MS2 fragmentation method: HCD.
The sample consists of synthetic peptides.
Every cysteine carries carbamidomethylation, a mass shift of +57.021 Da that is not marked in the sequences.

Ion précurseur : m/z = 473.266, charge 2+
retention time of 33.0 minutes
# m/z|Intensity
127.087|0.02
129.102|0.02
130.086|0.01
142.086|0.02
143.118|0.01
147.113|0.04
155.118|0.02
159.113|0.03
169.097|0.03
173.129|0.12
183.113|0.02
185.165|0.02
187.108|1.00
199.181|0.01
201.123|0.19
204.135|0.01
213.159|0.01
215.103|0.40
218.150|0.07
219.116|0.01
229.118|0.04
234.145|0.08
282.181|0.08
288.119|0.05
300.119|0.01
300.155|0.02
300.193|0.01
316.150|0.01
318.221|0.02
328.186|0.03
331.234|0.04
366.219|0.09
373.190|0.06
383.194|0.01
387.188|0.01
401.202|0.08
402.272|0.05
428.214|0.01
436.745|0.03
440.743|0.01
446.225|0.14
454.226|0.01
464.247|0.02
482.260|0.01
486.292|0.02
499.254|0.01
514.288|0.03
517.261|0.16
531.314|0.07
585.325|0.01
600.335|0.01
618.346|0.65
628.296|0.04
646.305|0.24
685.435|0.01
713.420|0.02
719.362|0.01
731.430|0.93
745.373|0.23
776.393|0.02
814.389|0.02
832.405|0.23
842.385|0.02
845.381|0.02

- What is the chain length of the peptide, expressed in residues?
  Number of residues: 9.

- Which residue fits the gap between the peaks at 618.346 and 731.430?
  The spacing of 113.084 matches leucine or isoleucine (L/I), whose residue mass is 113.084.

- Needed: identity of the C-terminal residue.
  The residue is lysine (K).

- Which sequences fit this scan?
  DVISEAIAK, probability 0.99

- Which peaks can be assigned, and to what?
  129.102 y(1)-H2O | 130.086 y(1)-NH3 | 147.113 y(1) | 185.165 internal VI-CO | 187.108 a(2) | 201.123 y(2)-NH3 | 213.159 internal VI | 215.103 b(2) | 218.150 y(2) | 288.119 internal SEA | 300.193 a(3) | 328.186 b(3) | 331.234 y(3) | 366.219 y(7)^2 | 401.202 internal ISEA | 402.272 y(4) | 514.288 y(5)-NH3 | 531.314 y(5) | 600.335 y(6)-H2O | 618.346 y(6) | 713.420 y(7)-H2O | 731.430 y(7)

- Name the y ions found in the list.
  y1, y2, y3, y4, y5, y6 and y7.